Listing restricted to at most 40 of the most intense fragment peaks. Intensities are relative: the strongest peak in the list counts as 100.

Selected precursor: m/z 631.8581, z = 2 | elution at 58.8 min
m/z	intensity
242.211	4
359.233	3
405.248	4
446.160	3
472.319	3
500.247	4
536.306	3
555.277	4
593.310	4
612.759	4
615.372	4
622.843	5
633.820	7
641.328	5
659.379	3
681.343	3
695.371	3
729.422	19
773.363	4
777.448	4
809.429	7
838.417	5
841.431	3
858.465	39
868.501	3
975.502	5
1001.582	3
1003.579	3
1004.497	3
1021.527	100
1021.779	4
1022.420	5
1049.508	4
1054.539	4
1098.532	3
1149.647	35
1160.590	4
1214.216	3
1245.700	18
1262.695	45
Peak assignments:
359.233 y3
472.319 y4
615.372 y5
729.422 y6
858.465 y7
1021.527 y8
1149.647 y9
405.248 b3
975.502 b8
841.431 y7-NH3
1004.497 y8-NH3
622.843 precursor-H2O++
Best candidate: LKYENE(me)LALR (prob. 90%)
PTMs: methylation on E6 | Monoisotopic mass: 1261.7030 Da | Error: -1.1 ppm | Share of listed intensity explained: 58% | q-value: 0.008 | Neutral mass: 1261.702 Da

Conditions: The sample comes from Homo sapiens. The sample: material: esophageal biopsy. Protease for the digest: trypsin. Recorded on timsTOF Pro 2.